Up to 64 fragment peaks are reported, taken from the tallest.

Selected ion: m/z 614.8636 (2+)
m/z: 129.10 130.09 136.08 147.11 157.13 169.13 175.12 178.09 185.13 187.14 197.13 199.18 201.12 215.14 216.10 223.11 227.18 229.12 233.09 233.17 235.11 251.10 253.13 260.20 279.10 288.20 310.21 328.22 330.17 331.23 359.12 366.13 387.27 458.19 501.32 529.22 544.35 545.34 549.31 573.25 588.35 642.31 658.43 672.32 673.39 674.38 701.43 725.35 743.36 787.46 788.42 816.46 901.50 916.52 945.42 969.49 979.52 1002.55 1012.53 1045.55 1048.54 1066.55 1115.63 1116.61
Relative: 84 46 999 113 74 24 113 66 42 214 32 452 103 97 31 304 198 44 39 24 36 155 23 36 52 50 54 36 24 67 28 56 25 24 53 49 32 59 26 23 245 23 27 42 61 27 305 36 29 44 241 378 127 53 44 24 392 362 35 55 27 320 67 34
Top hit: ILTIDENVAIK [99%]
Molecular formula: C55H97N13O18; Monoisotopic mass: 1227.7075 Da; Mass error: +4.2 ppm; Explained intensity: 30%; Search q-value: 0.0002; Neutral mass: 1227.713 Da; Peptide ends: one end was not made by the enzyme
Fragment assignments: y1-H2O (129.10), y1-NH3 (130.09), y1 (147.11), a2 (199.18), b2 (227.18), y2 (260.20), b3-H2O (310.21), b3 (328.22), internal TID (330.17), y3 (331.23), internal DEN (359.12), internal DENV (458.19), y5 (544.35), y10-H2O(2+) (549.31), y6 (673.39), y7 (788.42), y8 (901.50), y9 (1002.55), y10 (1115.63)

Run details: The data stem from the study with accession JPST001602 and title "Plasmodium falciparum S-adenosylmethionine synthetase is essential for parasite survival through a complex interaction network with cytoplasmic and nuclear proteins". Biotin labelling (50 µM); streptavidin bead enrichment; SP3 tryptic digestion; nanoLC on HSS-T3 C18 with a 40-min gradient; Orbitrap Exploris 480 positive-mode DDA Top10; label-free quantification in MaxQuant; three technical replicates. The sample: organism: Plasmodium falciparum; strain: NF54; extract: streptavidin pull-down of biotinylated proteins; method: nanoLC-MS/MS Orbitrap Exploris 480 DDA positive mode. Enzymatic digestion was performed using trypsin. Fragment ions were generated by HCD.